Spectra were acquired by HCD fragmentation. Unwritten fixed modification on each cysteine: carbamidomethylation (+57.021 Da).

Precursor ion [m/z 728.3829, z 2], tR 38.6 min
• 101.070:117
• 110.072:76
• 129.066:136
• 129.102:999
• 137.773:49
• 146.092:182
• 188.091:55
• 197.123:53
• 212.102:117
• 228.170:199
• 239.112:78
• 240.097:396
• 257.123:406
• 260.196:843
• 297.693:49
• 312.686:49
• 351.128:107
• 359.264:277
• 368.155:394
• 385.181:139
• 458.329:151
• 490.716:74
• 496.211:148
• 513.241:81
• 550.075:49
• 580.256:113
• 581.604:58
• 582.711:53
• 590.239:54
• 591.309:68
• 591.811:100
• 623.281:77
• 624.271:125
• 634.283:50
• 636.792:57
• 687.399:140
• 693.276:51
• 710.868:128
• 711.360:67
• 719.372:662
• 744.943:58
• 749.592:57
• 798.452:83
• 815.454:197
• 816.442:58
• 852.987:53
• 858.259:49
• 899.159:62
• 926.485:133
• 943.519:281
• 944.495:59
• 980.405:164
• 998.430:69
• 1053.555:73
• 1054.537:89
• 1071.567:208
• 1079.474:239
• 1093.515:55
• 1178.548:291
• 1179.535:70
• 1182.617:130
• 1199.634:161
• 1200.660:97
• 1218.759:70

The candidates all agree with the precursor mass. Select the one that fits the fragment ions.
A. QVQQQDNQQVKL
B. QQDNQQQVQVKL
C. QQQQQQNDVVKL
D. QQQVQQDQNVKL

Choice C (QQQQQQNDVVKL).

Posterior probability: 99%
Annotated peaks:
ion	m/z
a1	101.070
int. VK	228.170
b2-18	239.112
b2-17	240.097
b2	257.123
y2	260.196
y3	359.264
b3-17	368.155
b3	385.181
y4	458.329
b4-17	496.211
b4	513.241
y10-18^2	591.309
y10-17^2	591.811
b5-18	623.281
b5-17	624.271
y6	687.399
prec-18^2	719.372
y7	815.454
y8-17	926.485
y8	943.519
b8-18	980.405
b8	998.430
y9-18	1053.555
y9-17	1054.537
y9	1071.567
b9-18	1079.474
b10-18	1178.548
b10-17	1179.535
y10-17	1182.617
y10	1199.634